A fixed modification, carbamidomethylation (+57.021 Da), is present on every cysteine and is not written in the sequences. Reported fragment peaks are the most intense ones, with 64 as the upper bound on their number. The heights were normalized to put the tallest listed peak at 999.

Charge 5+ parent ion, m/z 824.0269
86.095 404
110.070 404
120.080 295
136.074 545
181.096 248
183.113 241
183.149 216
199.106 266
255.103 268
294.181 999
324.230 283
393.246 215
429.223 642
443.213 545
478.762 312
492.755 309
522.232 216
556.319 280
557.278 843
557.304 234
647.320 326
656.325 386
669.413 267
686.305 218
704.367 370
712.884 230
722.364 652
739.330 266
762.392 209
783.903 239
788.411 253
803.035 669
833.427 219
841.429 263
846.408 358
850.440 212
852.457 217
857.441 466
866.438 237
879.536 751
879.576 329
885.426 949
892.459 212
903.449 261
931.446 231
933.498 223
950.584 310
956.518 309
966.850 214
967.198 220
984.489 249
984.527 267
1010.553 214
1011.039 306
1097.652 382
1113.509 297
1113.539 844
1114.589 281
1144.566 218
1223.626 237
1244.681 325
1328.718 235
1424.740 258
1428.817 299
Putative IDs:
1. APPPPPVSSGEPPTLGENPDGLSQEQLEHRERSLQTLR - tentative
Neutral mass: 4115.098 Da
Annotation: 1113.539 = b(12); 86.095 = imm L/I; 110.070 = imm H; 704.367 = y(11)-NH3^2+; 1424.740 = b(15); 557.304 = b(6); 712.884 = y(11)^2+

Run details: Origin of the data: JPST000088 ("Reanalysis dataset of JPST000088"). The biological source of the sample is Homo sapiens. Digestion protease: trypsin. Measured on TripleTOF 5600.